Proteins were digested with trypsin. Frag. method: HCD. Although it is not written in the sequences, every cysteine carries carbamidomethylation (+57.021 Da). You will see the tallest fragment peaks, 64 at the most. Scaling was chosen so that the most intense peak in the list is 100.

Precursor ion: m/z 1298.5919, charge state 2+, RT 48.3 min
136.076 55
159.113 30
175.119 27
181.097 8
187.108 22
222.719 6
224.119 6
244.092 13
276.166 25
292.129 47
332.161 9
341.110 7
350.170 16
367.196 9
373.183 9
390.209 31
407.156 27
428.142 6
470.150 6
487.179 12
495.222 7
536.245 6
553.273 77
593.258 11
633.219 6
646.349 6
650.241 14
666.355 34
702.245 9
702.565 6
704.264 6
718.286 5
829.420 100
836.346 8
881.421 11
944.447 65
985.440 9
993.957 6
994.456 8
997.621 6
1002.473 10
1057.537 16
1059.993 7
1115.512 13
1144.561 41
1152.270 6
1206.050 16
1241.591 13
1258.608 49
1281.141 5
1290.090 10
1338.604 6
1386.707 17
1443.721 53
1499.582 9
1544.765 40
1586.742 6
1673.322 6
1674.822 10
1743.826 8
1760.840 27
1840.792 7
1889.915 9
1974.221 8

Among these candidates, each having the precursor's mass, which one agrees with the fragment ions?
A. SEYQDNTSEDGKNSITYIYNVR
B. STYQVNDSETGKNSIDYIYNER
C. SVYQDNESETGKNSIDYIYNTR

C.

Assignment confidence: 0.99
Peak labels:
136.08 → immonium Y
159.11 → a(2)
175.12 → y(1)
187.11 → b(2)
244.09 → QD internal
276.17 → y(2)
292.13 → YQ internal
332.16 → b(3)-H2O
350.17 → b(3)
373.18 → y(3)-NH3
390.21 → y(3)
407.16 → YQD internal
487.18 → QDNE internal
536.25 → y(4)-NH3
553.27 → y(4)
593.26 → b(5)
666.36 → y(5)
829.42 → y(6)
836.35 → b(7)
944.45 → y(7)
993.96 → y(17)-NH3^2
994.46 → y(17)-NH3^2 M+1
1002.47 → y(17)^2
1057.54 → y(8)
1059.99 → y(18)^2
1115.51 → y(19)-NH3^2
1144.56 → y(9)
1241.59 → y(10)-NH3
1258.61 → y(10)
1290.09 → precursor-NH3^2
1386.71 → y(11)
1443.72 → y(12)
1544.77 → y(13)
1743.83 → y(15)-NH3
1760.84 → y(15)
1889.92 → y(16)